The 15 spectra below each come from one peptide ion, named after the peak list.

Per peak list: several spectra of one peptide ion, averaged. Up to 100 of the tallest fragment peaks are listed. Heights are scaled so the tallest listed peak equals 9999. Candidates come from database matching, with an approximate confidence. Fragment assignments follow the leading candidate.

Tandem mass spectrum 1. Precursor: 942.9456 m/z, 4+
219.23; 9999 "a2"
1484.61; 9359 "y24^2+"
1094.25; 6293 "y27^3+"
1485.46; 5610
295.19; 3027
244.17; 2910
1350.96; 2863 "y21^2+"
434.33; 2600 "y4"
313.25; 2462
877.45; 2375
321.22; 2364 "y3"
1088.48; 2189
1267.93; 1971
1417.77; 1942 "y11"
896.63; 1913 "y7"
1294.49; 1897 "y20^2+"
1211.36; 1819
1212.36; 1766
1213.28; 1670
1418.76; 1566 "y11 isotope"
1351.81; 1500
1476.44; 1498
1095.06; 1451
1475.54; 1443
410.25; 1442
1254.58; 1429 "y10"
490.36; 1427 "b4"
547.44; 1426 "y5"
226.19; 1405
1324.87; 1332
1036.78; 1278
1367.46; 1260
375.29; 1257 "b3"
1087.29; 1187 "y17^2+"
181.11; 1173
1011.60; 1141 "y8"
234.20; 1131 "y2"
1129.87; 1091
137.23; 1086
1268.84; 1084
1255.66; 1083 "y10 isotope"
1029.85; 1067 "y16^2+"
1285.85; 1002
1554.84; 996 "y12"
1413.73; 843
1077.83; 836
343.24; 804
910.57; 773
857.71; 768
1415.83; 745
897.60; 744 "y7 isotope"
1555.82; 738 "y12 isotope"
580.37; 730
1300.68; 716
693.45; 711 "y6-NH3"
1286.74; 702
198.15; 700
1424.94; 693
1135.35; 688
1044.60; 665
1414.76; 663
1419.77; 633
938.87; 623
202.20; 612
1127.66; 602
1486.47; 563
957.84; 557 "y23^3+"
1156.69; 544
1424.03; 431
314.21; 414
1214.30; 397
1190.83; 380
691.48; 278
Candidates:
#1 FVQDPSQPGILYNHDNEFLHYQDDWYIISSK - 99%

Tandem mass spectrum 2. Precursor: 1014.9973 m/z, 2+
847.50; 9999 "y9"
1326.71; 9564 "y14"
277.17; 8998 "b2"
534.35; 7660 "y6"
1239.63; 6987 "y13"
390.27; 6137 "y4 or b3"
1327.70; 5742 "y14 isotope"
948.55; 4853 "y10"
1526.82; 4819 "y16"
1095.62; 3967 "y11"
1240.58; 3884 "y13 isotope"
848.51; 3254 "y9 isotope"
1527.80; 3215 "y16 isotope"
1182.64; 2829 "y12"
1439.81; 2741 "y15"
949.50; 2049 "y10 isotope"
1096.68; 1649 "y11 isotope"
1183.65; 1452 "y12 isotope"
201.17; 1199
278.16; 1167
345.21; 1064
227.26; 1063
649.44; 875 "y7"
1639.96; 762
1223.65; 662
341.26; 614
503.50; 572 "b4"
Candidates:
#1 FELLSLSGSFTPTDSGGGTR - 99%

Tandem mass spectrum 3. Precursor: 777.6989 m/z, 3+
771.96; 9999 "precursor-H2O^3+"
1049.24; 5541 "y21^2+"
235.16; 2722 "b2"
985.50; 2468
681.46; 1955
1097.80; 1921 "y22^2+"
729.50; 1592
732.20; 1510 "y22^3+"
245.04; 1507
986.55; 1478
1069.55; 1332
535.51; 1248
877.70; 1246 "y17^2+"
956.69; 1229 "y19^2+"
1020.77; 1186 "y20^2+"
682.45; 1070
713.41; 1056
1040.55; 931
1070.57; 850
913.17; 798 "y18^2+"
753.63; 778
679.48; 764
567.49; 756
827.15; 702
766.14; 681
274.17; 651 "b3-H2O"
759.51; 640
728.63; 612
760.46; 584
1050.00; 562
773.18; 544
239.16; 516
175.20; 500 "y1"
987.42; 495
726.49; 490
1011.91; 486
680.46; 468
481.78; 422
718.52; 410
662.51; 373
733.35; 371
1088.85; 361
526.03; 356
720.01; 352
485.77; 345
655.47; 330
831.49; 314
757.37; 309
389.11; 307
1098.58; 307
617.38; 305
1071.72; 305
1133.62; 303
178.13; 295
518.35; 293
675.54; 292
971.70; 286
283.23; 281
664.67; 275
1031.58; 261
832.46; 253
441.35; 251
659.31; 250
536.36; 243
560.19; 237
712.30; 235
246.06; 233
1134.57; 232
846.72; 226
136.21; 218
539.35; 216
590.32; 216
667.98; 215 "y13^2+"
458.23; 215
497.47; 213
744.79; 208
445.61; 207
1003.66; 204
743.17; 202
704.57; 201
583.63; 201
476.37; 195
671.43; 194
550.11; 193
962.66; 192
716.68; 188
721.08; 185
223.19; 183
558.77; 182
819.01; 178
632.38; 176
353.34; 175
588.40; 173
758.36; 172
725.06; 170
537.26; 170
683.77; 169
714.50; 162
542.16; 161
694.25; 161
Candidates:
#1 HPGQSATFGNAATEANTSNSGRR - 99%

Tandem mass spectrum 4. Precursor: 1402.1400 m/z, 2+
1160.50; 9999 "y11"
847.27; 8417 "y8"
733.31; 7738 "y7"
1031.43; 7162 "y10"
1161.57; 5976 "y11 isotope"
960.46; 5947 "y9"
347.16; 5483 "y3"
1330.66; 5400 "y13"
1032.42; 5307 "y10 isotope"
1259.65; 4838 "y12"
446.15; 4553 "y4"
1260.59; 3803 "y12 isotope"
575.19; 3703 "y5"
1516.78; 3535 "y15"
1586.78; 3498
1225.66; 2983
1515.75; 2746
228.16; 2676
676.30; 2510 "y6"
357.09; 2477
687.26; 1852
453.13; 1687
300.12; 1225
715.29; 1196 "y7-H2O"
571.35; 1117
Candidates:
#1 FGFVTM(ox)STAEEAN(deam)AAVEALNGTEVGDR - 90%

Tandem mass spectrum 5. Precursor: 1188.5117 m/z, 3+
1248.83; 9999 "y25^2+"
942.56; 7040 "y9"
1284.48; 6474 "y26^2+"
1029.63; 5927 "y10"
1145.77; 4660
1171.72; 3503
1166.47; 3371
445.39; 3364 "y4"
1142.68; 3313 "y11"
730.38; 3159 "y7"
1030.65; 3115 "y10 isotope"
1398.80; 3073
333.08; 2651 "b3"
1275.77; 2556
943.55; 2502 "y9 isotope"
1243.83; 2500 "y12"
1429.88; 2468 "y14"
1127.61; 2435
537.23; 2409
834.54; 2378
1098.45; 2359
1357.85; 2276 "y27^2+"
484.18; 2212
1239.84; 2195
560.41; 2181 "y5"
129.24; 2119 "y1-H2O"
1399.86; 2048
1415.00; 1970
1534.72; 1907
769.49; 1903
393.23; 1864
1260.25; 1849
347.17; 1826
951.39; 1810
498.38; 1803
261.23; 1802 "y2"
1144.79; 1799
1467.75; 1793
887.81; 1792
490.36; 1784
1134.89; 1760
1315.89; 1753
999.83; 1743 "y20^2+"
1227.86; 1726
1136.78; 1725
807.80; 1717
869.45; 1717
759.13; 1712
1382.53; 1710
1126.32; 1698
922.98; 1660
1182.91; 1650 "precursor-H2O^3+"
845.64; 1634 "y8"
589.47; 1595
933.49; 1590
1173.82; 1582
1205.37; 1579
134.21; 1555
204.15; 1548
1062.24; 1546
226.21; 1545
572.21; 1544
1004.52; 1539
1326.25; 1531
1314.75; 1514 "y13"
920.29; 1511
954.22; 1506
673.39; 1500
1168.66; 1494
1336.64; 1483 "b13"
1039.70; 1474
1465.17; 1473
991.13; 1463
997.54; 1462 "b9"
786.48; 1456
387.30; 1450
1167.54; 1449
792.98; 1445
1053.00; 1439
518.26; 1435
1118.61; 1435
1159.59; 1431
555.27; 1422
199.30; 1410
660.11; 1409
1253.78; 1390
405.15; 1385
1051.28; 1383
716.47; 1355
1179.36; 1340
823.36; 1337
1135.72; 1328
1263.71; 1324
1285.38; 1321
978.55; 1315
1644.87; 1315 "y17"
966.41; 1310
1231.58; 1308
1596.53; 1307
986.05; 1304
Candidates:
#1 GC(cam)DASVM(ox)LM(ox)APNGDDESHSGADATLSPDAVDAINK - 99%

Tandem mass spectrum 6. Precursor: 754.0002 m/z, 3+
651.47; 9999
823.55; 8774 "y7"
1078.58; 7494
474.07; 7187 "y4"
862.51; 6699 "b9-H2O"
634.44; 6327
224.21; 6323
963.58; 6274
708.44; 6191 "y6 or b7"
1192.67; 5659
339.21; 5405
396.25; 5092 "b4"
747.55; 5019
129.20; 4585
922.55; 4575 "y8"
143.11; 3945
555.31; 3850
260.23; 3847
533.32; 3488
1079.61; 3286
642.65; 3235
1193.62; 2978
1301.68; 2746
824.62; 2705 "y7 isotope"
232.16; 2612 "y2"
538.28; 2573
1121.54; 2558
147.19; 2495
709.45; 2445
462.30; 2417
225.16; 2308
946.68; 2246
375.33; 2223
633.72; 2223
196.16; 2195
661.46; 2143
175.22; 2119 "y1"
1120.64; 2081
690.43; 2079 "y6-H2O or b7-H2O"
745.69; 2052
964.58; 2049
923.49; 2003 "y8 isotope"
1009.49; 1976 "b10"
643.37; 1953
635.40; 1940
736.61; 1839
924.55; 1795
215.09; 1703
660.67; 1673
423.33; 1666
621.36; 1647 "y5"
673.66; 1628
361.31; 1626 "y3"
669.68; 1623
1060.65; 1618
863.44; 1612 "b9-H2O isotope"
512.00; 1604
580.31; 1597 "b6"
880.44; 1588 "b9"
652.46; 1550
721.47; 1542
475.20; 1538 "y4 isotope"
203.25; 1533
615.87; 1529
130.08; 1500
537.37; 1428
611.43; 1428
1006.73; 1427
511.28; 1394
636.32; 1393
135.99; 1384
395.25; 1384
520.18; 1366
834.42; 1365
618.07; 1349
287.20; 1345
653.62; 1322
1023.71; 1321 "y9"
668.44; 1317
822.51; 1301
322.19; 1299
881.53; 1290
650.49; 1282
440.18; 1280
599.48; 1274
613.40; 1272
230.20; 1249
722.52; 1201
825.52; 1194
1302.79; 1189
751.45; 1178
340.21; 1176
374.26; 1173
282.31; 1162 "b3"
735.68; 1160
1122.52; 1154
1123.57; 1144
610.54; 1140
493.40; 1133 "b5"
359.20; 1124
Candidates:
#1 HSGNPSQGDENNTVDSFLEGR - 99%

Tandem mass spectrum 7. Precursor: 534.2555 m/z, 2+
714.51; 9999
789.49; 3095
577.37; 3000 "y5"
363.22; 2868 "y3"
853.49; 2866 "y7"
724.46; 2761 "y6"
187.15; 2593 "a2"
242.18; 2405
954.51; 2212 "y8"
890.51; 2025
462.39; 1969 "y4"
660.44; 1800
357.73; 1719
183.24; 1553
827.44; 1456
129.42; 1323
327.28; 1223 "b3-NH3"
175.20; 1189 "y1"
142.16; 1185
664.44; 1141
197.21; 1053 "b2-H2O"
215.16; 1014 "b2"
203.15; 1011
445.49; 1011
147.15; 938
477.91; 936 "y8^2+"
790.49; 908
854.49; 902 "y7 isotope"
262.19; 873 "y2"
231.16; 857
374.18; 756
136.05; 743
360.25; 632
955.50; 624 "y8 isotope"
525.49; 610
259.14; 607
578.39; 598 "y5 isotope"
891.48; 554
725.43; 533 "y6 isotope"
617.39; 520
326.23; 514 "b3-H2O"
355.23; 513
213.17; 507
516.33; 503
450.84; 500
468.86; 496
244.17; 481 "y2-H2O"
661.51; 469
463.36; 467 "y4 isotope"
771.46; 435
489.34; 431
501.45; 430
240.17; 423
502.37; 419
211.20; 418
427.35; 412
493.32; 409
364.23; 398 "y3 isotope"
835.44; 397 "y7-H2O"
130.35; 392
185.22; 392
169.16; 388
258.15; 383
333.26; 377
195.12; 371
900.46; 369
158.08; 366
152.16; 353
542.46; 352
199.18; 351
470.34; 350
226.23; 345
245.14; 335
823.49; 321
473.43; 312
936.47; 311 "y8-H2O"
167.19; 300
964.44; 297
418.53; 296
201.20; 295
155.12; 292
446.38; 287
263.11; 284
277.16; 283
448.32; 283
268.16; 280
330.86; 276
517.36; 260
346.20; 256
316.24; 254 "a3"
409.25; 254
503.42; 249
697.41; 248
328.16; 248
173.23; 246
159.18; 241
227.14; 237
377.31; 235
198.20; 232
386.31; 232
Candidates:
#1 ITEM(ox)DVTSR - 99%

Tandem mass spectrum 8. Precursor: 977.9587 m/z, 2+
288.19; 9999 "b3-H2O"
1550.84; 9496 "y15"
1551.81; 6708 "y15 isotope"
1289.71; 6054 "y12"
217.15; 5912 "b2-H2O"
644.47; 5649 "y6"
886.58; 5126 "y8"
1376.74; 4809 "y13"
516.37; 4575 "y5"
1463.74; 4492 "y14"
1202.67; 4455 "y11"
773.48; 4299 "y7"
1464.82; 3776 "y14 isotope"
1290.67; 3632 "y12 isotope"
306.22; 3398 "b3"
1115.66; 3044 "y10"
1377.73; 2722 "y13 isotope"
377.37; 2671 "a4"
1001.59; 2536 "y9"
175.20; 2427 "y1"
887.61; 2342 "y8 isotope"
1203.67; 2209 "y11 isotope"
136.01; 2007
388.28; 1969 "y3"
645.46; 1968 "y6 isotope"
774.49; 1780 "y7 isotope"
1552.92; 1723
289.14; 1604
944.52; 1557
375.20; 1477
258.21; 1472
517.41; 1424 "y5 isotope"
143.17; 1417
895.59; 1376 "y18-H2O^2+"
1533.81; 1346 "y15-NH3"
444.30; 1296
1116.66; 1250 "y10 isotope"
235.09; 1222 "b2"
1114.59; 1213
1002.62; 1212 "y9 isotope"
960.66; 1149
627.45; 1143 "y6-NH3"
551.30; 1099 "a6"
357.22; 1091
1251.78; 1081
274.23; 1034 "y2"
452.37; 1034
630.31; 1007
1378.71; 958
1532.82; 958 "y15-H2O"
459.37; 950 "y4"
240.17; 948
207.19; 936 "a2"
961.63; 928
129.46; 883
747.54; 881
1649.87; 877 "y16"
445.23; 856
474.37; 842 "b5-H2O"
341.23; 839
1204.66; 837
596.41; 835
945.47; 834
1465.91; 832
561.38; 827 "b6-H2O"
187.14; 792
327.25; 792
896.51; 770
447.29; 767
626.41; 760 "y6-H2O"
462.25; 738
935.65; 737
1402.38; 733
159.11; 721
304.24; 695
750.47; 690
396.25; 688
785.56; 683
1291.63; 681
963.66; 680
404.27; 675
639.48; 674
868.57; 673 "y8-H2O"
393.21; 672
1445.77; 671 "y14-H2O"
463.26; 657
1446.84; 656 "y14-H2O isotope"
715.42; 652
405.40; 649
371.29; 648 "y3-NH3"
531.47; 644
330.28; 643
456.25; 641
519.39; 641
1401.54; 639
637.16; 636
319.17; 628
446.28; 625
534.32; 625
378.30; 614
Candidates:
#1 FSAVSSSSSNDLEQGANVR - 99%

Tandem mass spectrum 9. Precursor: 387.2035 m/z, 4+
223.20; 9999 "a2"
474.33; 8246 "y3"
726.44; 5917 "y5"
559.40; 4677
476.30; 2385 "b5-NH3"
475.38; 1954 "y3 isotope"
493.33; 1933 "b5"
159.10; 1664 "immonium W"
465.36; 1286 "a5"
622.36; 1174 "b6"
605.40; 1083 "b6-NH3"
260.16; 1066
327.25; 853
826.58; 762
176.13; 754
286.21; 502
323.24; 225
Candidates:
#1 HIGQGEVVDHLWR - 90%

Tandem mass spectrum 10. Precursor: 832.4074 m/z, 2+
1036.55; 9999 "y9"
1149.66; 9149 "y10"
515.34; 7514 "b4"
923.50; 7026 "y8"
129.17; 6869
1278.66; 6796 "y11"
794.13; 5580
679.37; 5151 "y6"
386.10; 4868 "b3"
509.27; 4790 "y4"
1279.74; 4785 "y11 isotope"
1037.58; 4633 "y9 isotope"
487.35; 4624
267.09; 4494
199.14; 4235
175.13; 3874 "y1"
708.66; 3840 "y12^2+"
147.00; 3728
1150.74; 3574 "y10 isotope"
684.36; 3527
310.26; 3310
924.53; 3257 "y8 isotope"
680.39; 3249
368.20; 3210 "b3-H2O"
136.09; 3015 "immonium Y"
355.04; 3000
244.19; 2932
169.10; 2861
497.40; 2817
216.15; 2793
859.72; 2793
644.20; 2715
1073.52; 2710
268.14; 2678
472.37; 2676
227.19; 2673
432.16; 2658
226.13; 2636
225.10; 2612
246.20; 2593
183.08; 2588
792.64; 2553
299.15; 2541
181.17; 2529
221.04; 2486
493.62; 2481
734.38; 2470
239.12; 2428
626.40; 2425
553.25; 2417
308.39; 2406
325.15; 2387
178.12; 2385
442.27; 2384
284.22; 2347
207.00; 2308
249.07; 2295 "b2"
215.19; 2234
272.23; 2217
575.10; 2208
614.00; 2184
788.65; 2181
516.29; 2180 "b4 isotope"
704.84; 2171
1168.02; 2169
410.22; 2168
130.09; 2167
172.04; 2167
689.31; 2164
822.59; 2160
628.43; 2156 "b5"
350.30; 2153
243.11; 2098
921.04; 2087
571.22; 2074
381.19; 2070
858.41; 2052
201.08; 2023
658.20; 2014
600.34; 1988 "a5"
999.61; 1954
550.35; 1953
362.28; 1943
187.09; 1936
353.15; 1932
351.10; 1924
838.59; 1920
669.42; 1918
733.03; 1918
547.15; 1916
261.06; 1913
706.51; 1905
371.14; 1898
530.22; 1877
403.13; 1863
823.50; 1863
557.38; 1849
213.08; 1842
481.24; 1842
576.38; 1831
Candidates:
#1 FTHELLEDAVGNYR - 99%

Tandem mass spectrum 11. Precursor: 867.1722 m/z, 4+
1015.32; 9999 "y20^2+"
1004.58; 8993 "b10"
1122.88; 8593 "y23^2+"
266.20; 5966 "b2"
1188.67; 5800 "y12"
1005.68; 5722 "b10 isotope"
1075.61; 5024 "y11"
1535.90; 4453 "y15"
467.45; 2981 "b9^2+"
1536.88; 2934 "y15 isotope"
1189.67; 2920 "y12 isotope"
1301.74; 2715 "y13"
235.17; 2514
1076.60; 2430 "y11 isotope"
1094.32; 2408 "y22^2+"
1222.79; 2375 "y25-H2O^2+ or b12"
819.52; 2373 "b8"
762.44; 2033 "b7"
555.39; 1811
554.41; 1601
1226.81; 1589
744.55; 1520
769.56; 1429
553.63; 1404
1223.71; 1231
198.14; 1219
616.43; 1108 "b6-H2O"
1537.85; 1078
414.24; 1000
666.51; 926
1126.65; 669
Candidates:
#1 HQPSPSQGNAFAGSAGTSFTPHIITASPSEDVAAK - 90%

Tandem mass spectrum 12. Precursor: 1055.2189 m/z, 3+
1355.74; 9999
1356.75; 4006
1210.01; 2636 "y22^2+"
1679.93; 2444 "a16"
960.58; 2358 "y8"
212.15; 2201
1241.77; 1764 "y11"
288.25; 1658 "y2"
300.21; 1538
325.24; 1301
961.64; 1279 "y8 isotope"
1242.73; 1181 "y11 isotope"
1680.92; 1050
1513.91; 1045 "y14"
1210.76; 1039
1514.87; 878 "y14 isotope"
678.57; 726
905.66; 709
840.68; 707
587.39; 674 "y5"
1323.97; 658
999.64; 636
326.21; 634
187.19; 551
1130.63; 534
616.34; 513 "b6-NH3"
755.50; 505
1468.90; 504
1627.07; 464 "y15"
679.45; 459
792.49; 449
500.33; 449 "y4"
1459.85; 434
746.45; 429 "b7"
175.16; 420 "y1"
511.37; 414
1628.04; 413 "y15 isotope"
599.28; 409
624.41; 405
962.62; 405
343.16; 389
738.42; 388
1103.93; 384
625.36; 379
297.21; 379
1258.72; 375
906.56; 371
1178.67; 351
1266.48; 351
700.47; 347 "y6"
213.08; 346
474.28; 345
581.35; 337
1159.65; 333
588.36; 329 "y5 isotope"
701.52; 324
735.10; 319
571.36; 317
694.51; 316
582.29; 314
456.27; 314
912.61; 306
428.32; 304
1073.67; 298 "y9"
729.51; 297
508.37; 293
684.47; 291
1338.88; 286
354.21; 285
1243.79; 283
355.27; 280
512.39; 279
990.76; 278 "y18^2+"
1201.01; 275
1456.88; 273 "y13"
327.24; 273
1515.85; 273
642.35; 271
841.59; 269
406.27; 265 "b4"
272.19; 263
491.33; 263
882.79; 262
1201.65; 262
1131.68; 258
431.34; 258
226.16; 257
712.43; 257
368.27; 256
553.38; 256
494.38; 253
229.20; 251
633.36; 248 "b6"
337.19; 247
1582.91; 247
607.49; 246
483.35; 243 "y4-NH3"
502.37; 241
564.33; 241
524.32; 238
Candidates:
#1 FSNGLNIPDIISEHLGSQPALPYLSPDLR - 99%

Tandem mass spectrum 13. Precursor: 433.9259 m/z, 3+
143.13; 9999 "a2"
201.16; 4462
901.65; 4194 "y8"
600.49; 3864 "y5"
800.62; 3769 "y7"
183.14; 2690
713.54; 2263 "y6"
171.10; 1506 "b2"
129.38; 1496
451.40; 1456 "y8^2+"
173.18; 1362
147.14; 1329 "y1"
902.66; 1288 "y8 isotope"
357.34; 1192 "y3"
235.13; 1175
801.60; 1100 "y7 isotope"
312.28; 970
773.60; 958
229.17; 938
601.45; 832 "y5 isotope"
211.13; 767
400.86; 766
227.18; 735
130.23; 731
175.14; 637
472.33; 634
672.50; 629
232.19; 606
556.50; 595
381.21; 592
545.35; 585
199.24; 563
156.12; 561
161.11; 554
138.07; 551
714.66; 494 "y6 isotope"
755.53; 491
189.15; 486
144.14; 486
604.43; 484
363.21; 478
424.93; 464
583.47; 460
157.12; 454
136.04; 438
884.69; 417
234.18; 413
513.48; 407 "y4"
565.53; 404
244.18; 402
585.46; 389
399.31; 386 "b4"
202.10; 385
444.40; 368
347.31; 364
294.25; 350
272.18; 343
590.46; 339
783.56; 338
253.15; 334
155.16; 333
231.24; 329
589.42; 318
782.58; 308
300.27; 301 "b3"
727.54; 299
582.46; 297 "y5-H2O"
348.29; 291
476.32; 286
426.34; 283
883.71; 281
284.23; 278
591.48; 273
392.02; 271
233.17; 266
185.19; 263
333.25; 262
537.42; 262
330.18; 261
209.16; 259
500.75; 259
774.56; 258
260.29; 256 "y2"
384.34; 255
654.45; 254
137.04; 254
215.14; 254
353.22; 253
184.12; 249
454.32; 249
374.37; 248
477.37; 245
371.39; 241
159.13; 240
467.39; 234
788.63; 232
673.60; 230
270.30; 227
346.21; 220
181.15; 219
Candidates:
#1 GIEVTSISRPIK - 99%

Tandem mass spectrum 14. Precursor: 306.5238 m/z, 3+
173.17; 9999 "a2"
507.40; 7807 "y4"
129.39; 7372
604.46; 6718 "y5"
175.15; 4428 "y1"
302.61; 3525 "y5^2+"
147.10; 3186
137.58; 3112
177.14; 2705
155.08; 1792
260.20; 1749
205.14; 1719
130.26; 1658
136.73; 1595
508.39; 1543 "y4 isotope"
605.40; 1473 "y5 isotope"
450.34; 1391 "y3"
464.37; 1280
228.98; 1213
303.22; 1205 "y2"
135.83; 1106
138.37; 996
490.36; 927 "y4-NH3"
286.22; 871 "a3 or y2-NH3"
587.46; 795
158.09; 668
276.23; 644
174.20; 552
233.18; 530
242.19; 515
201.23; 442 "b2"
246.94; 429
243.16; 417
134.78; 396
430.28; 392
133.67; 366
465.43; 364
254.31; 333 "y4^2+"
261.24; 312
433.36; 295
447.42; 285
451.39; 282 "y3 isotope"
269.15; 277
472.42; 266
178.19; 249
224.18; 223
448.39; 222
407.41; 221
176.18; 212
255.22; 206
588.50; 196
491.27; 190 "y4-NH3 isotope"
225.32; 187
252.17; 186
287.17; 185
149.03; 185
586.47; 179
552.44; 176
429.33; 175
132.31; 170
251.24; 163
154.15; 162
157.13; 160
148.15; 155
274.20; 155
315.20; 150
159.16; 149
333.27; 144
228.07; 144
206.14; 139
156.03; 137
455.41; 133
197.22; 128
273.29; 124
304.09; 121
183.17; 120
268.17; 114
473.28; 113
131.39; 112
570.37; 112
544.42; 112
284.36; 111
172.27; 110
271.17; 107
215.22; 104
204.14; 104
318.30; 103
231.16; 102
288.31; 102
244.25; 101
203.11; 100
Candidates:
#1 ISLPGFKR - 99%

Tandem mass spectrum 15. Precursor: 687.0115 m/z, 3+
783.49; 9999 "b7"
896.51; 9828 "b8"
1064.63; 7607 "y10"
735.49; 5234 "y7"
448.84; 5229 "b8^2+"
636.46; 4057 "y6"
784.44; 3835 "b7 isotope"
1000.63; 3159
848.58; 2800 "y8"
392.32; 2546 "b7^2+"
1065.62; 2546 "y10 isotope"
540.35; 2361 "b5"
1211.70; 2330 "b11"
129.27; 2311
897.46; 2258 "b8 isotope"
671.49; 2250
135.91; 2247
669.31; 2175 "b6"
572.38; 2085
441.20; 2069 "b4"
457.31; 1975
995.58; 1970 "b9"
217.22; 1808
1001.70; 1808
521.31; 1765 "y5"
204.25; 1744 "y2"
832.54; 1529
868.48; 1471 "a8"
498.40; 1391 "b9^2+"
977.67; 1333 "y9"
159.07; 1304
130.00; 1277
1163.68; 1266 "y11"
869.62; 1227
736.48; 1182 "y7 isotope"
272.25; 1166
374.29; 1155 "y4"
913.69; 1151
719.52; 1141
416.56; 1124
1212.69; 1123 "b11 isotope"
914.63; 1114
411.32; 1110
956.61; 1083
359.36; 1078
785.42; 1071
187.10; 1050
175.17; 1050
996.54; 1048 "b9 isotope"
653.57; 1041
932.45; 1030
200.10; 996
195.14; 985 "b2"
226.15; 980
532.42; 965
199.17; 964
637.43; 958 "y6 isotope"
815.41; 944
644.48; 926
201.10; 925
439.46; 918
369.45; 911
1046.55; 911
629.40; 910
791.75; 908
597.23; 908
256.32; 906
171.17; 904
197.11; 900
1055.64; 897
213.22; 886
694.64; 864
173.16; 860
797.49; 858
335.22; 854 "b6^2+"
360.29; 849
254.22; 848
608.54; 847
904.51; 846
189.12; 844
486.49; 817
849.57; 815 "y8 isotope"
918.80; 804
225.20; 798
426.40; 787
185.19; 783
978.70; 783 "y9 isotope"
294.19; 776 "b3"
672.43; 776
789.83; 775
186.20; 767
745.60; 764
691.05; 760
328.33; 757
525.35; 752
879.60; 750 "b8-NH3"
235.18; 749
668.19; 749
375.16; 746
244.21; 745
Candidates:
#1 HGVM(ox)VENLVSEIVDM(ox)GLGK - 99%

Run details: The sample derives from Zea mays. Ions fragmented via HCD. Fragment masses are of low resolution, good to about 0.5 m/z.